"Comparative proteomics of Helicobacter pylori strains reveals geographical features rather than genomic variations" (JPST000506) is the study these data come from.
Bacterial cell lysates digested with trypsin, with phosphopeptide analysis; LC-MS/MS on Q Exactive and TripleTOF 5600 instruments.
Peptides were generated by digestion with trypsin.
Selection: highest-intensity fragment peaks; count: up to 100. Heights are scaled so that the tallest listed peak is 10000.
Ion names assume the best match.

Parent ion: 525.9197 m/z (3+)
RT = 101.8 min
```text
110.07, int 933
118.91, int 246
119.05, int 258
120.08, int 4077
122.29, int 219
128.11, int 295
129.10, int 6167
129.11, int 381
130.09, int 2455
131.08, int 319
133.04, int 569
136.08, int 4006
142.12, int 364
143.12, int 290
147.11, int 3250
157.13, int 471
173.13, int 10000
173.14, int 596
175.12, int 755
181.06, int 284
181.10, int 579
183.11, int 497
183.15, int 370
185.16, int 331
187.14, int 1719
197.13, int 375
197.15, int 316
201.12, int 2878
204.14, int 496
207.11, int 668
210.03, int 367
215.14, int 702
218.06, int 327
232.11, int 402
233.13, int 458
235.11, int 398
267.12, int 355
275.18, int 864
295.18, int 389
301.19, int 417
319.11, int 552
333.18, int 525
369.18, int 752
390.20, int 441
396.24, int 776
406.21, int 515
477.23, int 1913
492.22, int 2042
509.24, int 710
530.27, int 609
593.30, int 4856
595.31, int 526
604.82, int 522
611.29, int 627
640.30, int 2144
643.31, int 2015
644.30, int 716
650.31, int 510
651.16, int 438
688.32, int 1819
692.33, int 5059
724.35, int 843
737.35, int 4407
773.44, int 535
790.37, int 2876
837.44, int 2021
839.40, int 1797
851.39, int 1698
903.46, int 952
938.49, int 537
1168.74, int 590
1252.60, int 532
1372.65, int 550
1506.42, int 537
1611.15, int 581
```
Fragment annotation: 147.11 y1 | 390.20 y3 | 477.23 y4 | 640.30 y5 | 737.35 y6 | 369.18 y6++ | 688.32 y11++ | 201.12 b2 | 692.33 b6 | 839.40 b7 | 129.10 y1-H2O | 130.09 y1-NH3 | 183.11 b2-H2O | 173.13 a2 | 492.22 internal-GRYD | 120.08 immonium F | 136.08 immonium Y
Assignment: SIGRYDFPYSNEK
ID confidence: 0.99
Elemental formula: C71H102N18O23 | Error: +0.5 ppm | Bonds covered: 7 of 12